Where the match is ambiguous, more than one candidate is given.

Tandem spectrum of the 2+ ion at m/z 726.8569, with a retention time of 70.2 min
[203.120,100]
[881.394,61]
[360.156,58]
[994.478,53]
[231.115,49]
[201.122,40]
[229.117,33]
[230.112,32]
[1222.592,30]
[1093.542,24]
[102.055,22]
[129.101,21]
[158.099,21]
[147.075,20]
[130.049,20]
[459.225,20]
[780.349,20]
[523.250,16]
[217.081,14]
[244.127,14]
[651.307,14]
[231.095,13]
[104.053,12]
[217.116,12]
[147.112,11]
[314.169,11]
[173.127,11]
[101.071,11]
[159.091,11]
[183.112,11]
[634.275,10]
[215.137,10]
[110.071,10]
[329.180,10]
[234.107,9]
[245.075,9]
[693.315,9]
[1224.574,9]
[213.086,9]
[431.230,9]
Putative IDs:
#1 MVEVITEQNFDK | 99%
Modified residues: none; Formula: C63H101N15O22S; Theoretical neutral mass: 1451.6966 Da; Intensity explained: 75%; Protein match: Thioredoxin (trxA_2, A0ABZ0UIK1)
Fragment annotation: 147.112 y1, 523.250 y4, 651.307 y5, 780.349 y6, 881.394 y7, 994.478 y8, 1093.542 y9, 1222.592 y10, 231.115 b2, 360.156 b3, 459.225 b4, 129.101 y1-H2O, 244.127 y2-H2O, 634.275 y5-NH3, 203.120 a2, 431.230 a4, 201.122 internal-VE-CO, 213.086 internal-TE-H2O, 215.137 internal-IT, 229.117 internal-VE, 231.095 internal-TE, 101.071 immonium Q, 102.055 immonium E, 104.053 immonium M

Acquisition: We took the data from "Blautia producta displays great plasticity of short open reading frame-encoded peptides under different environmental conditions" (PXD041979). Derived from Blautia producta ATCC 27340 = DSM 2950. Recorded for this sample: strain: DSM 2950; genome: CP039126; material: cells; time: exponential phase; medium: YCFA; extract: low-molecular-weight fraction, basic depletion (ACN/TEAB). The protease used was trypsin. Fragmentation type: HCD.